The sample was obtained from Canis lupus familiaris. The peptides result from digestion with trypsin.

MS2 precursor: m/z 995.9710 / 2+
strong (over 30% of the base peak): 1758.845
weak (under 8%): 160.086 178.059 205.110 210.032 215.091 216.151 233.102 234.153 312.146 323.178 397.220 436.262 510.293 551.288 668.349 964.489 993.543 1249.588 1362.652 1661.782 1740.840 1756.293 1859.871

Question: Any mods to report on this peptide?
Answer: No modifications to list.

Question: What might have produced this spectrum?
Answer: MTPPQLDEDGSYFLYSK (99%)

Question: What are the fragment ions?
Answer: a2+ (205.11), b2-H2O+ (215.09), b2+ (233.10), y2+ (234.15), b3-H2O+ (312.15), internal PPQ (323.18), y3+ (397.22), internal PPQL (436.26), y4+ (510.29), internal PPQLD (551.29), b6+ (668.35), y8+ (964.49), y14+ (1661.78), y15-H2O+ (1740.84), y15+ (1758.85), y16+ (1859.87)

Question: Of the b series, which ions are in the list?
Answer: b2 and b6.